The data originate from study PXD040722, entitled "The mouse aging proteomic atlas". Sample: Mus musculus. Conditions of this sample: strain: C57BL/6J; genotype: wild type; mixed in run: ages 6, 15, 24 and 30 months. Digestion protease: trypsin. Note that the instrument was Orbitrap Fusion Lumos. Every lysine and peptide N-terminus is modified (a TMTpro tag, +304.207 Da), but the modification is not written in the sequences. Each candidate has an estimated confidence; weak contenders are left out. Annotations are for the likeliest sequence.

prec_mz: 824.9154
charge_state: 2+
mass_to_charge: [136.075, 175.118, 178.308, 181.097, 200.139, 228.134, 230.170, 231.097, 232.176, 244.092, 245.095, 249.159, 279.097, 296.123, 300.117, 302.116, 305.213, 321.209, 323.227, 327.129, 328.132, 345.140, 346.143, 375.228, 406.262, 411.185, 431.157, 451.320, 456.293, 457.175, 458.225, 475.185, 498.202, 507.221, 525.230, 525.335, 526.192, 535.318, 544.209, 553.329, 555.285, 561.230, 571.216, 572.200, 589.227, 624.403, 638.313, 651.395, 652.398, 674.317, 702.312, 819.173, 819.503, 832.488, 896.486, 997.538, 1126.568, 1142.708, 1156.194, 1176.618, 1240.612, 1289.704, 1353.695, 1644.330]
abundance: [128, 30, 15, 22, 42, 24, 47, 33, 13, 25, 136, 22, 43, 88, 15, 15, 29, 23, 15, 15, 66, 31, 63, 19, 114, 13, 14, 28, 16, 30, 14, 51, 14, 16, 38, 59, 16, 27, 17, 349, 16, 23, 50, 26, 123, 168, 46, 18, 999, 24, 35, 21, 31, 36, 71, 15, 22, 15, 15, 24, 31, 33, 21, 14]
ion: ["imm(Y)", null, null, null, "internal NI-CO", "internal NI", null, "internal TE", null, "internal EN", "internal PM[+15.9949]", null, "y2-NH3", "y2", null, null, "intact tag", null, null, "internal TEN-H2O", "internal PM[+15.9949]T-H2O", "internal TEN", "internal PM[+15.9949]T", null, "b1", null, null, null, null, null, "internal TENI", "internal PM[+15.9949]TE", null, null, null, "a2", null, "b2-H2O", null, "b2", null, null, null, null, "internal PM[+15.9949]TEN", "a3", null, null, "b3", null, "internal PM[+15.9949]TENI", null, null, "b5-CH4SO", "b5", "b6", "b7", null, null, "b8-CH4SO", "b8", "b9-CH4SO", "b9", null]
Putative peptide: TFVPM[+15.9949]TENIYN
Confidence in the match: 0.95
PTMs: oxidation on M5; Calculated mass: 1647.8139 Da; Explained intensity: 80%; Bonds covered: 8 of 10; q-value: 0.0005; From protein: Long-chain fatty acid transport protein 2 (Slc27a2, O35488); Residues: 601-611; Neutral mass: 1647.816 Da